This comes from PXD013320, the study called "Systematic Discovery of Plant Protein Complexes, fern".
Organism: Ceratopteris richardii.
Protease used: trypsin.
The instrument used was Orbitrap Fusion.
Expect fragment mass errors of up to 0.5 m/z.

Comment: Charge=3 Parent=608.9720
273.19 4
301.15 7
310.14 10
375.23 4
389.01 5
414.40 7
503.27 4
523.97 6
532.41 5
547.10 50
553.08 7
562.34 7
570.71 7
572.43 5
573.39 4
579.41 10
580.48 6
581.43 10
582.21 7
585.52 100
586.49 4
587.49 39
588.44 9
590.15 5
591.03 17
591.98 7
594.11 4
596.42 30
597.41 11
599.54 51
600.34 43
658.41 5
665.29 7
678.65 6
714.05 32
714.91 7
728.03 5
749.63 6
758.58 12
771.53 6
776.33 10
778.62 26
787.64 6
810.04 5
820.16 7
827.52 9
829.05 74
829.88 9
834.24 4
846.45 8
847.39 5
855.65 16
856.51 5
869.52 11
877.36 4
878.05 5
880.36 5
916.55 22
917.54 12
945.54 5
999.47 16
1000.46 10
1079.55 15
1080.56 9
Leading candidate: APTEANTFLSKPEEYK
Probability correct: 0.99
Modifications: none
Calculated monoisotopic mass: 1823.8941 Da
Precursor error: +0.0 ppm
Cleavages seen: 8 of 15
Protein match: E1 ubiquitin-activating enzyme (KP509_01G117400, A0A8T2VTH5)
Neutral mass: 1823.894 Da
Order not fixed by the main ion series: A5-T7, F8-L9, S10-K11, P12-E14, Y15-K16
Marked peaks:
  310.14 y2
  570.71 y9^2
  585.52 y15^3
  665.29 y5
  714.05 y12^2
  758.58 b14^2
  776.33 y6-NH3
  778.62 y13^2
  829.05 y14^2
  877.36 y15^2
  880.36 y7
  945.54 b9